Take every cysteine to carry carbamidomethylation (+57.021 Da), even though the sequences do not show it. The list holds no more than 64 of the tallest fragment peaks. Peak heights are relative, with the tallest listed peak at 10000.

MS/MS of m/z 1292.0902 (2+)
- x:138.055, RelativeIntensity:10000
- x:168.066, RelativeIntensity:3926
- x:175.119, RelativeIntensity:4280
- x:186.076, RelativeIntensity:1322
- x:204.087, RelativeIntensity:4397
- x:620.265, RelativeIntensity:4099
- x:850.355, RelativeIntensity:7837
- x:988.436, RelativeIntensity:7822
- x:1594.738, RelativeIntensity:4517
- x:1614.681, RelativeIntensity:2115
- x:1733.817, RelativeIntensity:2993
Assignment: NPGTSTTPGRPNPGGVQDTEMGPCR
Posterior probability: 0.60
Identified fragments: 175.119 y1; 620.265 y5; 850.355 y7; 1733.817 b18

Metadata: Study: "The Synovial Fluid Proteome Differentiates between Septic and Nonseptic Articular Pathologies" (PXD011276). Sample organism: Equus caballus. The sample: material: synovial fluid; health: osteochondrosis; extract: ProteoMiner low-abundance protein enrichment, on-bead tryptic digest. Proteolysis: trypsin. The spectra were recorded on Q Exactive.